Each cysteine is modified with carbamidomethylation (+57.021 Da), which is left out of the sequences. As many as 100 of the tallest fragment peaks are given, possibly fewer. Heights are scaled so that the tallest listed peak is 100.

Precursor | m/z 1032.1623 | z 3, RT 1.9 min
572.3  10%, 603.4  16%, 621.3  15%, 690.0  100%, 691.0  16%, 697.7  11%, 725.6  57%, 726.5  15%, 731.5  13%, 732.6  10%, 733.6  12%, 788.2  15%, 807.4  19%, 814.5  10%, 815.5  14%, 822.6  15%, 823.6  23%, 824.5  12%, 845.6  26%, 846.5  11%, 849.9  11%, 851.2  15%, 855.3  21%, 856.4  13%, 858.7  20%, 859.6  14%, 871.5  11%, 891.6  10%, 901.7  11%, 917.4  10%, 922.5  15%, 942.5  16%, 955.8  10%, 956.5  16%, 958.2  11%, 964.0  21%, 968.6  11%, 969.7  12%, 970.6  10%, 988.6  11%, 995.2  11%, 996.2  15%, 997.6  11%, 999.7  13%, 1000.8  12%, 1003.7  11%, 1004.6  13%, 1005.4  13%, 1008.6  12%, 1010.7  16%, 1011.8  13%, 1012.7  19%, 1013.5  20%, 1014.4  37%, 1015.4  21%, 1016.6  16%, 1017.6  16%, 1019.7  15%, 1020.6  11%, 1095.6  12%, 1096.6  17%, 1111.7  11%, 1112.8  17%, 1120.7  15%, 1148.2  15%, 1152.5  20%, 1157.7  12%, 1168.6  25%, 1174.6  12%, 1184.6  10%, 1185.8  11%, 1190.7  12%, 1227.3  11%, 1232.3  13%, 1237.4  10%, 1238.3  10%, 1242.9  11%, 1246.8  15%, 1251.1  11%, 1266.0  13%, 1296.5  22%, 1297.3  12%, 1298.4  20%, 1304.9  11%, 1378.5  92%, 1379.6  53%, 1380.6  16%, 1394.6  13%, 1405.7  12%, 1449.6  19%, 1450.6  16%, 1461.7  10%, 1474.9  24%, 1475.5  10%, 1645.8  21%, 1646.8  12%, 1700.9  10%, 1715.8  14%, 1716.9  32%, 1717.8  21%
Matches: no peptide assigned
Observed mass: 3093.465 Da

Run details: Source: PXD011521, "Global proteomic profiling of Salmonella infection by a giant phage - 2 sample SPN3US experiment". Proteolysis: trypsin. Instrument used: LTQ Orbitrap Velos. Low-resolution MS/MS; allow 0.5 m/z on fragment masses.